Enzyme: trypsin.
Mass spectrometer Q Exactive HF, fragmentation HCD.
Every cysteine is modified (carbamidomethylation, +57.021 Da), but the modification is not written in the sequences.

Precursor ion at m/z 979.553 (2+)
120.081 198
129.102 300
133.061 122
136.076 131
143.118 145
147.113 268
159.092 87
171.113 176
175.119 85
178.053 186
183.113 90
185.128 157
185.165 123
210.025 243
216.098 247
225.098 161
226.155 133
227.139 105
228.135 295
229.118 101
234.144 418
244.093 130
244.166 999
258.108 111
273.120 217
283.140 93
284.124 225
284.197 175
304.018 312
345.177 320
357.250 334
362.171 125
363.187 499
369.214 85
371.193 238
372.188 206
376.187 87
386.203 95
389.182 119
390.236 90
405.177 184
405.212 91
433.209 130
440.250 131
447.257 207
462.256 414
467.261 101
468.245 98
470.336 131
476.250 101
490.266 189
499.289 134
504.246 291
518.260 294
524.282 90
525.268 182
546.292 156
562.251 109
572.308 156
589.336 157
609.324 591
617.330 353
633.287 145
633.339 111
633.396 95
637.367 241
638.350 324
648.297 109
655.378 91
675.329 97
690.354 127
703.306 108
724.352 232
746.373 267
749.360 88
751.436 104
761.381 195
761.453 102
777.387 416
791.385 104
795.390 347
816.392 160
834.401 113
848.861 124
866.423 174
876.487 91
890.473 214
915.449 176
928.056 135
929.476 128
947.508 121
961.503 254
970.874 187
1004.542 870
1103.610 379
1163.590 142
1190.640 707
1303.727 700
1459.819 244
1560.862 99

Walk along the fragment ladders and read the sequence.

Precursor m/z = 979.553, charge = 2+, neutral mass = 1957.091 Da.

y ions read from the C-terminal end; the starting point is water plus a proton (19.018):
y1 147.113: +128.095 = K
y2 244.166: +97.053 = P
y3 357.250: +113.084 = L/I
y4 470.336: +113.086 = L/I
y5 633.396: +163.060 = Y
y6 761.453: +128.057 = Q
y7 876.487: +115.034 = D
y? 1004.542: +128.055 = a gap that could be Q, or A + G
y? 1103.610: +99.068 = V
y? 1190.640: +87.030 = S
y? 1303.727: +113.087 = L/I
y? 1459.819: +156.092 = a gap that could be R, or G + V
y? 1560.862: +101.043 = T
The gap from the last y ion to the whole peptide (MH+) is 397.24, which corresponds to a gap, left open

Reading the b ions from the N-terminus, with a proton (1.007) as the start:
b2 171.113: +170.106 = a gap that could be A + V, or G + L/I
b3 284.197: +113.084 = L/I
b5 499.289: +215.092 = a gap that could be N + T, or Q + S
b? 655.378: +156.089 = a gap that could be R, or G + V

Across the two ladders, b 284.197 to the complement of y 1560.862: 114.05 = N

Together the steps give <gap 170.106>LNT<gap 156.089>LSV<gap 128.055>DQYLLPK, with each open stretch written as its mass. I and L are not distinguished.

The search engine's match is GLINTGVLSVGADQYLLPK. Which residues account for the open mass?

170.106 Da is GL, whose residues add up to 170.106.
156.089 Da is GV, whose residues add up to 156.090.
128.055 Da is GA, whose residues add up to 128.059.
Its calculated mass is 1957.088 Da, and the precursor gives 1957.091.

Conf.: confident
Identified fragments: 147.113 -> y1, 244.166 -> y2, 357.250 -> y3, 470.336 -> y4, 633.396 -> y5, 761.453 -> y6, 876.487 -> y7, 1004.542 -> y9, 1103.610 -> y10, 1190.640 -> y11, 1303.727 -> y12, 1459.819 -> y14, 1560.862 -> y15, 171.113 -> b2, 284.197 -> b3, 499.289 -> b5, 655.378 -> b7, 129.102 -> y1-H2O, 226.155 -> y2-H2O, 227.139 -> y2-NH3, 637.367 -> b7-H2O, 638.350 -> b7-NH3, 751.436 -> b8-NH3, 143.118 -> a2, 228.135 -> internal VGA, 244.093 -> internal GAD, 273.120 -> internal NTG, 372.188 -> internal NTGV, 386.203 -> internal INTG, 390.236 -> internal YLL, 405.212 -> internal QYL, 136.076 -> immonium Y